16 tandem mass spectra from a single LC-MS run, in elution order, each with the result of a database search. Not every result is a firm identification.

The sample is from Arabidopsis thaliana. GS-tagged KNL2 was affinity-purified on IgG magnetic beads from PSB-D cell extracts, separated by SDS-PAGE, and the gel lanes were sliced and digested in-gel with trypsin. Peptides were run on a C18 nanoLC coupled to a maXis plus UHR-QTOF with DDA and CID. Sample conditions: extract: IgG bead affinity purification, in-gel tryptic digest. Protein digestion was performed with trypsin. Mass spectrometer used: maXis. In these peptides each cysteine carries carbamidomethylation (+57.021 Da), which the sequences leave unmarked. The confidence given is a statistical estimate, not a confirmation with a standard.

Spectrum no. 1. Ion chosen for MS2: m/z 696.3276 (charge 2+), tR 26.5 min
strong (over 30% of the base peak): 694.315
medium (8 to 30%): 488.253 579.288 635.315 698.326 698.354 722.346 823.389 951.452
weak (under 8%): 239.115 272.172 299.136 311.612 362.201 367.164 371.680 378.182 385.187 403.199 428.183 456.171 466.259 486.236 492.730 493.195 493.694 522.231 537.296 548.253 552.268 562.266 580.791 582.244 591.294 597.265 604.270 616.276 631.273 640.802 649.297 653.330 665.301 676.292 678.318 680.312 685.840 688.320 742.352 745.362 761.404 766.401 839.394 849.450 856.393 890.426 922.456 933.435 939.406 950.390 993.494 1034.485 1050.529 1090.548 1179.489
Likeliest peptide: IVTQNDIDDACK [uncertain, 55%]
Marked peaks: y(11)-NH3++ = 631.27, y(10) = 1179.49, b(7)-H2O = 766.40, b(6)-H2O = 653.33, y(8) = 950.39, y(3) = 378.18

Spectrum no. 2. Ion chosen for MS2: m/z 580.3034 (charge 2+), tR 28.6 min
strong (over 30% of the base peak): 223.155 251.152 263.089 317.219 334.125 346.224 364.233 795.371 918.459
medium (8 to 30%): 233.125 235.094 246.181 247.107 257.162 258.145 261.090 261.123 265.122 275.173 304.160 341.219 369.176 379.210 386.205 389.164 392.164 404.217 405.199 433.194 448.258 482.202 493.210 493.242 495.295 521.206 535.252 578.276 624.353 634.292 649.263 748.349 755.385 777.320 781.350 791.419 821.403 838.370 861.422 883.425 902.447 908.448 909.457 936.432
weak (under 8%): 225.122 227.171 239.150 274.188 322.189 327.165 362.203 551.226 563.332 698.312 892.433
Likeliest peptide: HIIPYMEQK at M+1 [probable, 90%]
Calculated mass: 1157.5903 Da
Bond coverage: 6 of 8
Order taken from the database: H1-I2, Q8-K9
Marked peaks: b(3)-H2O = 346.22, y(6) = 795.37, a(2) = 223.16, b(3) = 364.23, b(2) = 251.15, y(2)-NH3 = 258.15, y(4) = 535.25, y(3)-H2O = 386.21, int(PYME) = 521.21, y(7) iso1 = 909.46, y(2) = 275.17, b(6) = 755.39, b(5) = 624.35, int(PYM) = 392.16, y(3) = 404.22, int(PYMEQ) = 649.26, y(2)-H2O = 257.16, y(7) = 908.45, y(5) = 698.31

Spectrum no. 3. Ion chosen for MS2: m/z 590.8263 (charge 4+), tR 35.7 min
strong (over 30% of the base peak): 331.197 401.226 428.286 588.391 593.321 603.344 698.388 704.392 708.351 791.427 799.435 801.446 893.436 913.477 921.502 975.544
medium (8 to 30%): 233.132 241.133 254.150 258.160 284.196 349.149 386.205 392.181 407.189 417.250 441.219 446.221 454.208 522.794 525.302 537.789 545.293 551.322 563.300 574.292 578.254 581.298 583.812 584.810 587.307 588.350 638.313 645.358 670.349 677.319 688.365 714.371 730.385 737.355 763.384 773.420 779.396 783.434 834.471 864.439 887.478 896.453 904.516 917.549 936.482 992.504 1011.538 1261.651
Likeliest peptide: no confident match
Part of the spectrum fits: WVNAYVDPSK, 2+, precursor 589.80. Ions: y(3) = 331.20, y(4) = 446.22, y(5) = 545.29, y(7) = 779.40, y(8) = 893.44, y(9) = 992.50

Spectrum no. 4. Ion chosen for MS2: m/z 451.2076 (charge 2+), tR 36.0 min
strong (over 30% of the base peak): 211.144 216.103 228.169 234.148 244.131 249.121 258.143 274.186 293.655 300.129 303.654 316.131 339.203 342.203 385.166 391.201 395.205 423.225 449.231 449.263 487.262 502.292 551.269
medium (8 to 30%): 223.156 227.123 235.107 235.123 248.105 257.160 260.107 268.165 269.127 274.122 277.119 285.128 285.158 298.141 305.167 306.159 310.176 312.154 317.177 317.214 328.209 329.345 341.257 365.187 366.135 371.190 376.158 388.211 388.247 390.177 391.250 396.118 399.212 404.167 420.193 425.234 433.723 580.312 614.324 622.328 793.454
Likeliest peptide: unassigned

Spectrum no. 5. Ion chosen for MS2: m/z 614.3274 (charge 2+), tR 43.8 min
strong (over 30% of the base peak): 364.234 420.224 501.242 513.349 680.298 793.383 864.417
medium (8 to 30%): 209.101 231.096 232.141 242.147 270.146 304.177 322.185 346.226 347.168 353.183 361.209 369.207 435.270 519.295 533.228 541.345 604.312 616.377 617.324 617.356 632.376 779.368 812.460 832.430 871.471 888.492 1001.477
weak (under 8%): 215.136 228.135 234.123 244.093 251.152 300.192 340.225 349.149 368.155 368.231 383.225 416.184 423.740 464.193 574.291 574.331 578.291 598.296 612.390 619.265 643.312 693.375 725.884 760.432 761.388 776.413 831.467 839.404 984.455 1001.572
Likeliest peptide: no confident match

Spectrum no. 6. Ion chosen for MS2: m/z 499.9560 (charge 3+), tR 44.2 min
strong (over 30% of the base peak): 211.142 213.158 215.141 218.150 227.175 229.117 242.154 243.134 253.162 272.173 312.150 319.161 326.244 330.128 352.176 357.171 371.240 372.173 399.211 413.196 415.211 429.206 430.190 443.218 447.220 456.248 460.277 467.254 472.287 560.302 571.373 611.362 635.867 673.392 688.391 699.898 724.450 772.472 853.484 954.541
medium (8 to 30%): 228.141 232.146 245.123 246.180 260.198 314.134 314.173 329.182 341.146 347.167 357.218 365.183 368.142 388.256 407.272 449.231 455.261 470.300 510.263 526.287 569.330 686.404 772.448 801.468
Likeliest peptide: unknown

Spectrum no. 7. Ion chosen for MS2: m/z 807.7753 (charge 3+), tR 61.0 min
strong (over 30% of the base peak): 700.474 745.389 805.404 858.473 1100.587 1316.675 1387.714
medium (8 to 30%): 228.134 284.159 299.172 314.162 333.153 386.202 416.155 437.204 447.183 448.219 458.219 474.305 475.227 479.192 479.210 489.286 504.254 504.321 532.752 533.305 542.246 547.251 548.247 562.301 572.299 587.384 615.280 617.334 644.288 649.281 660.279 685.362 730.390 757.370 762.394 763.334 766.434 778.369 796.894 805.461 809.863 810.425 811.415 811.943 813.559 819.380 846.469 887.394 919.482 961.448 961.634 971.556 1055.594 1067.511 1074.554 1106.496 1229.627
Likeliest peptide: VTTVDKFQGQQNDFILLSLVR [probable, 90%]
Calculated mass: 2420.3064 Da
Bond coverage: 6 of 20
Order taken from the database: V1-Q8, G9-F14, S18-L19, V20-R21
Marked peaks: y(6) = 700.47, y(5) = 587.38, y(4) = 474.31, y(7) = 813.56, b(3)-H2O = 284.16, b(8) = 919.48, b(19)++ = 1074.55

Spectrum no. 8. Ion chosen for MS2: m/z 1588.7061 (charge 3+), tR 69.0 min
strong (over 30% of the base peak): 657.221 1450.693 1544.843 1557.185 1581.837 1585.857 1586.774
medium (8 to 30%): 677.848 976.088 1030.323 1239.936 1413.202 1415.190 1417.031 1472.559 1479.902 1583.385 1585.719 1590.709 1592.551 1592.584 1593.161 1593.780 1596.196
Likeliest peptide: unknown

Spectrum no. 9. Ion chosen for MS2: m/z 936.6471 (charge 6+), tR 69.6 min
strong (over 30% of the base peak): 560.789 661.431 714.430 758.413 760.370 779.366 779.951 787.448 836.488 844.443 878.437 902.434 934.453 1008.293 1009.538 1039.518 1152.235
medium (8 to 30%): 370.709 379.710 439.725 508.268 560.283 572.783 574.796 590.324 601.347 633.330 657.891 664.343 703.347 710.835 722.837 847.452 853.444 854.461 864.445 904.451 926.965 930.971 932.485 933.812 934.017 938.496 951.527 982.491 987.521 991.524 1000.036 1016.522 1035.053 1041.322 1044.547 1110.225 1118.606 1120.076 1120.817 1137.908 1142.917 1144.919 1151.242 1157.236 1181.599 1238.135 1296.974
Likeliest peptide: unknown

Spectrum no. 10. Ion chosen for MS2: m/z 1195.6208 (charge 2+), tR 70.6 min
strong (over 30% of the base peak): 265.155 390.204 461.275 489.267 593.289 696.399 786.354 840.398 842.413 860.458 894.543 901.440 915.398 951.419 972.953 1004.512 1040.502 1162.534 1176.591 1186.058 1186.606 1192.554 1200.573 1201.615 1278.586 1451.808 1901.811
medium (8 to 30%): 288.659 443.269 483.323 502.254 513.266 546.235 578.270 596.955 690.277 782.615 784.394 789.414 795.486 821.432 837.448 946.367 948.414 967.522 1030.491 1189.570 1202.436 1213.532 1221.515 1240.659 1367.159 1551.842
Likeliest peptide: unassigned

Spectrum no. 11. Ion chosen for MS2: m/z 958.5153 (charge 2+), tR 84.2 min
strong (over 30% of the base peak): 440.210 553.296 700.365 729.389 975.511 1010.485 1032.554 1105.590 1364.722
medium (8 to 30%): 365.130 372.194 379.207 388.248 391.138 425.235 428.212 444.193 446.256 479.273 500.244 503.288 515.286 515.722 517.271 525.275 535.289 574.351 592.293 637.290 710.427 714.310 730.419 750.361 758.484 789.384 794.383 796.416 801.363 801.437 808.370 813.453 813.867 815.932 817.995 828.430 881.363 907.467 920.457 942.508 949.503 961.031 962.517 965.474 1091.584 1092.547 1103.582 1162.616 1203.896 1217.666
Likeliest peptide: no peptide assigned

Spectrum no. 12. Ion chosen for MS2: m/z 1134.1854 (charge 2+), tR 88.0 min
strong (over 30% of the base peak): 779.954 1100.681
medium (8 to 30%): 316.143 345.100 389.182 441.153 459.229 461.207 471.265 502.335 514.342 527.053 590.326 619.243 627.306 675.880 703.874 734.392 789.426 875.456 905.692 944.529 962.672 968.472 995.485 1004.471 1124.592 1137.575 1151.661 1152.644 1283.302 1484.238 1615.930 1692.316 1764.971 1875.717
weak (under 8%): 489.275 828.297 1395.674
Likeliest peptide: IFDLLIIVETLPQKLDGVLK [uncertain, 40%]
Marked peaks: b(4)-H2O = 471.27, b(4) = 489.28

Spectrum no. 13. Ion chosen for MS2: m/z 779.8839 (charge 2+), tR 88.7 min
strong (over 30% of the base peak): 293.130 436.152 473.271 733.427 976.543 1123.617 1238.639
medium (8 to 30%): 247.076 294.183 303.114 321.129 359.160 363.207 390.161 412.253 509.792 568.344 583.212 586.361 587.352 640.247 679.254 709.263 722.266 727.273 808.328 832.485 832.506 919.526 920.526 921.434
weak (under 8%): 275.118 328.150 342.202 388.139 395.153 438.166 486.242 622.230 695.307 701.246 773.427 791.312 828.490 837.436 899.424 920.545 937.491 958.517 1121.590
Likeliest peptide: unidentified

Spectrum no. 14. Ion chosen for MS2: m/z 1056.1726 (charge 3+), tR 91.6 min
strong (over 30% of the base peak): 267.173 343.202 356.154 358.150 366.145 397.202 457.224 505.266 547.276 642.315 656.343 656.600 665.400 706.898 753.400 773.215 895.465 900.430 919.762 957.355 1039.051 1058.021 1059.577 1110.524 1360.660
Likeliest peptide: none found

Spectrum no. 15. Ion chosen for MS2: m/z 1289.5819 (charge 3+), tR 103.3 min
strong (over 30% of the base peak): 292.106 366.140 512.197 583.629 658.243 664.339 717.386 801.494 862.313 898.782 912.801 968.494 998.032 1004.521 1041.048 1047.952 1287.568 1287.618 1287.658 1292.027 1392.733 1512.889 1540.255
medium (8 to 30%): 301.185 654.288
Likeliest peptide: unknown

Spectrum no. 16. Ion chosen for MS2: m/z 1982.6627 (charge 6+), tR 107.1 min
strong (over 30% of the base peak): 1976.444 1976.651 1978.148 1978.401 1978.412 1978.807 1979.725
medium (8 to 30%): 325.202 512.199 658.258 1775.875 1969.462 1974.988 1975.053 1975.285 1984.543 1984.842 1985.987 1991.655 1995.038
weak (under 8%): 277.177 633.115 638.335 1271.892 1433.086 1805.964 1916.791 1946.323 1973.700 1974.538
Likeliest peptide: unknown